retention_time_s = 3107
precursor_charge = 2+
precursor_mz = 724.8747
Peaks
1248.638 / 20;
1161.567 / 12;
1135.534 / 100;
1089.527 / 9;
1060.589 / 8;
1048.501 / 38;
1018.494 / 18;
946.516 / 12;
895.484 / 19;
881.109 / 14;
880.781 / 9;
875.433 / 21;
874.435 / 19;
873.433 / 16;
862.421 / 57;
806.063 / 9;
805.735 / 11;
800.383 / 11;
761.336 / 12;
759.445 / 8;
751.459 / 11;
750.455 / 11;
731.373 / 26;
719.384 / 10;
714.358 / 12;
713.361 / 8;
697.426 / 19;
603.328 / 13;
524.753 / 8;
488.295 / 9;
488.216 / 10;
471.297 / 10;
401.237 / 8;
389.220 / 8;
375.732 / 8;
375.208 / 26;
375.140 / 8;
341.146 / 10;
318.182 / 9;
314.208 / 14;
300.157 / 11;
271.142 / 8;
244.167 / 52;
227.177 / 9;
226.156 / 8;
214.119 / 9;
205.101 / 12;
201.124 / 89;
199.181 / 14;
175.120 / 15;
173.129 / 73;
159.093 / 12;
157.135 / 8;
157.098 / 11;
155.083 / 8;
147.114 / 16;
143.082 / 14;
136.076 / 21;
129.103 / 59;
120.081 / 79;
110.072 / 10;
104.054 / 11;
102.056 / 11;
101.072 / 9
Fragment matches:
147.11 y1 +K
244.17 y2 +P
375.21 y3 +M
488.30 y4 +I
731.37 y6 +QD
862.42 y7 +M
1048.50 y8 +W
524.75 y8^2
1135.53 y9 +S
201.12 b2 +SL
314.21 b3 +I
401.24 b4 +S
129.10 y1-H2O
226.16 y2-H2O
714.36 y6-NH3
173.13 a2
199.18 internal LI-CO
227.18 internal LI
101.07 imm(Q)
104.05 imm(M)
159.09 imm(W)
Leading candidate: SLISWMQDIMPK
ID confidence: 99%
Mods: none
Theoretical neutral mass: 1447.7203 Da
Error: +10.0 ppm
Explained intensity: 53%
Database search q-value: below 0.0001
Organism: Nitratidesulfovibrio vulgaris

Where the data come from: Species in the dataset: Nitratidesulfovibrio vulgaris str. Hildenborough and Methanococcus maripaludis S2. Conditions of this sample: material: whole cells; medium: CCMA medium, anaerobic, 37 °C; time: stationary phase. Proteins were proteolysed with trypsin. Peptides were fragmented with HCD and the spectra were recorded on Orbitrap Exploris 480.